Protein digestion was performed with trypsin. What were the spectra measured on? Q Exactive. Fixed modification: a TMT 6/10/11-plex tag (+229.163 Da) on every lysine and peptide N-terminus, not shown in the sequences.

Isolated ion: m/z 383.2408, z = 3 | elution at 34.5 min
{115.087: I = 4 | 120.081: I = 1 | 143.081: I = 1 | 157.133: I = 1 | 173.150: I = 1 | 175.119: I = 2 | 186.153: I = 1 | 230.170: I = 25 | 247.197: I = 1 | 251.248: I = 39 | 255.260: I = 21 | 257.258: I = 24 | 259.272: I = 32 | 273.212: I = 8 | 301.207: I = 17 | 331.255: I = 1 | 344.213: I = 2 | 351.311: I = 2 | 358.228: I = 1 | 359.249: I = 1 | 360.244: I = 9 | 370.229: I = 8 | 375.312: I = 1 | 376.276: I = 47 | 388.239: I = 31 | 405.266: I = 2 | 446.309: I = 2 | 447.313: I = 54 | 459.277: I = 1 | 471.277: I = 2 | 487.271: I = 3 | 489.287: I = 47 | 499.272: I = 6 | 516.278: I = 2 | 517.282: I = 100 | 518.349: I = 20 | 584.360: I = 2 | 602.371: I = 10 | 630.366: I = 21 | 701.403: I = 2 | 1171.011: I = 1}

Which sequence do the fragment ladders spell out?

Given a precursor m/z of 383.2408 and a charge of 3+, the neutral mass equals 1146.701 Da.

y series, C-terminal residue first, counted from water plus a proton (19.018):
y1 376.276: +357.258 = K(+229.16)
y2 447.313: +71.037 = A
y3 518.349: +71.036 = A
Subtracting the last y ion from MH+: 629.36 = an open gap

The b ions, taken from the N-terminus, build up from a proton (1.007):
b1 301.207: +300.200 = A with the terminal +229.16
b2 388.239: +87.032 = S
b3 517.282: +129.043 = E
b4 630.366: +113.084 = L/I
b5 701.403: +71.037 = A
(MH+ - H2O) less the final b ion: 428.29 = perhaps A + K(+229.16) (order unknown)

The matched sequence, ASELAAK, has a theoretical mass of 1146.701 Da. The ladders do not distinguish L from I.

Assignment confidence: almost certain
Fragment ions: {"115.087": "internal-AA-CO", "143.081": "internal-AA", "230.170": "intact tag", "273.212": "a1", "301.207": "b1", "359.249": "y1-NH3", "360.244": "a2", "370.229": "b2-H2O", "376.276": "y1", "388.239": "b2", "447.313": "y2", "489.287": "a3", "499.272": "b3-H2O", "517.282": "b3", "518.349": "y3", "602.371": "a4", "630.366": "b4", "701.403": "b5"}